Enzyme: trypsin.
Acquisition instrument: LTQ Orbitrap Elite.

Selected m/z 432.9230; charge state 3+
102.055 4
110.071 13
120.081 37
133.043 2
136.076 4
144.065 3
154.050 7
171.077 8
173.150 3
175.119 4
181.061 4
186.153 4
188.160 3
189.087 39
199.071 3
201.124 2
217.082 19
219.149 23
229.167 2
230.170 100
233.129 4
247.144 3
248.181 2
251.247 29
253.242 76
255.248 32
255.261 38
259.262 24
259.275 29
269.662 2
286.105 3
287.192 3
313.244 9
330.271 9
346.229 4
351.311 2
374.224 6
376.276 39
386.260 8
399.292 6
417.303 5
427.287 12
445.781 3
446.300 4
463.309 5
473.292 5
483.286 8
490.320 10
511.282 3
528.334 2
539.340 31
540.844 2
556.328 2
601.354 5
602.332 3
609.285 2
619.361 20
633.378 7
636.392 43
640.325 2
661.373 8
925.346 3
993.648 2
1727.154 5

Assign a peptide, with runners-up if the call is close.
SESK[TMT6plex]PYK[TMT6plex], 99%

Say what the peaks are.
102.055 [Imm-E], 136.076 [Imm-Y], 189.087 [a(2)], 199.071 [b(2)-H2O], 217.082 [b(2)], 230.170 [intact tag], 286.105 [b(3)-H2O], 376.276 [y(1)], 539.340 [y(2)], 540.844 [y(5)^2+], 619.361 [y(3)-NH3], 633.378 [a(4)], 636.392 [y(3)], 661.373 [b(4)], 993.648 [y(4)]